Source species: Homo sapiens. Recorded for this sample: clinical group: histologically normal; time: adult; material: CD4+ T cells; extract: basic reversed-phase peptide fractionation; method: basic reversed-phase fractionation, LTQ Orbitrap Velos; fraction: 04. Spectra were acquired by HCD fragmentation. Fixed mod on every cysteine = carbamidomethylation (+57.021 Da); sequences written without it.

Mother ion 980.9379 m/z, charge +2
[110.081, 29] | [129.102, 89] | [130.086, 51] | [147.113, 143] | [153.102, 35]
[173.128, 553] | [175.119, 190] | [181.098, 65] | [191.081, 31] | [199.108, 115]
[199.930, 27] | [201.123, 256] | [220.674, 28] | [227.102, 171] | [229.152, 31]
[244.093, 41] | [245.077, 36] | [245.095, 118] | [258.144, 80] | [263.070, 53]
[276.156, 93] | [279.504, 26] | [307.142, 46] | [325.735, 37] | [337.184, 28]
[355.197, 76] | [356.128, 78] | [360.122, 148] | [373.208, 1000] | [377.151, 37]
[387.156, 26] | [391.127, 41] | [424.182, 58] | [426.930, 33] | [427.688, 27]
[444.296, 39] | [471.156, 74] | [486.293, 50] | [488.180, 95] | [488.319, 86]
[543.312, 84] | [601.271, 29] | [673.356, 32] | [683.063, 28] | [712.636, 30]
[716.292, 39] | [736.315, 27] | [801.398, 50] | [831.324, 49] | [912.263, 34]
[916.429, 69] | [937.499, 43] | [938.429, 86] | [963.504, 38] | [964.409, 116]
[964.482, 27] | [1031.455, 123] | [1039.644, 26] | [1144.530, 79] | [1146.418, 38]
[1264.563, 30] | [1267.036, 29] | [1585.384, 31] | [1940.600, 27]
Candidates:
  TVEPM(ox)DQLDDEEGLPEK	firm
Chemical formula: C81H129N19O35S
Precursor mass error: -0.3 ppm
Protein match: Non-POU domain-containing octamer-binding protein (NONO, Q15233)
Organism: Homo sapiens
Precursor neutral mass: 1959.861 Da
Stretches of unproven order: T1-V2, E3-Q7
Annotation: y1 +K (147.113), y2 +E (276.156), y3 +P (373.208), y4 +L (486.293), y5 +G (543.312), y7 +EE (801.398), y8 +D (916.429), y9 +D (1031.455), y10 +L (1144.530), b2 +TV (201.123), y1-18 (129.102), y1-17 (130.086), y2-18 (258.144), y3-18 (355.197), a2 (173.128), internal EP-28 (199.108), internal EP (227.102), internal DQ (244.093), internal DE (245.077), internal PM(ox) (245.095), internal M(ox)D (263.070), internal PM(ox)D (360.122), internal M(ox)DQ (391.127), internal PM(ox)DQ (488.180), internal PM(ox)DQLD (716.292)